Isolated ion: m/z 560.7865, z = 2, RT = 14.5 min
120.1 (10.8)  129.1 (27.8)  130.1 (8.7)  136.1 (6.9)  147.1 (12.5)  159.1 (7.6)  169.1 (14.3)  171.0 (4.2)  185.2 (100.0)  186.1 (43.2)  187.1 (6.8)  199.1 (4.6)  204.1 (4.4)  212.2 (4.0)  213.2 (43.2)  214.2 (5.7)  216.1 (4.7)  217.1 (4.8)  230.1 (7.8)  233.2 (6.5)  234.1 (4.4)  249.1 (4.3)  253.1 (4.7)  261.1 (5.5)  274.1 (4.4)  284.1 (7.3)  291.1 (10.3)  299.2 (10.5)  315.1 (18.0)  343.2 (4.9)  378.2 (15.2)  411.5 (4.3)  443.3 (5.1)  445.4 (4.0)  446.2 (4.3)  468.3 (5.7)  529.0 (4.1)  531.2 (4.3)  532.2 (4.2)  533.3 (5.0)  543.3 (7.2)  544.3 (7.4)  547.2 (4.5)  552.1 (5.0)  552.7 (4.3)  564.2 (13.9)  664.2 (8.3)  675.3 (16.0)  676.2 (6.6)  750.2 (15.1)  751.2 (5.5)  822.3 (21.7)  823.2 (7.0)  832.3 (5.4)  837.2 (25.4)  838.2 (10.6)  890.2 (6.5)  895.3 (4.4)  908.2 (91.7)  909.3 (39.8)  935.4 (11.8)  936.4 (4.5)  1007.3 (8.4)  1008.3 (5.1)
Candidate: LVASGEWSSGK 0.99
Mods: none; Theoretical neutral mass: 1119.5560 Da; Explained intensity: 60%; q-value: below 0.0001; Neutral mass: 1119.558 Da
Peak annotations: 147.1 y1; 204.1 y2; 291.1 y3; 378.2 y4; 564.2 y5; 750.2 y7; 837.2 y8; 908.2 y9; 1007.3 y10; 213.2 b2; 284.1 b3; 129.1 y1-H2O; 547.2 y5-NH3; 675.3 y6-H2O; 890.2 y9-H2O; 185.2 a2; 343.2 a4; 159.1 immonium W; 751.2 y7 isotope; 838.2 y8 isotope; 909.3 y9 isotope; 1008.3 y10 isotope

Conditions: The study's record names Drosophila melanogaster and Homo sapiens. Protein cleavage by trypsin. Spectra were acquired on Orbitrap Fusion. Low-resolution MS/MS; allow 0.5 m/z on fragment masses.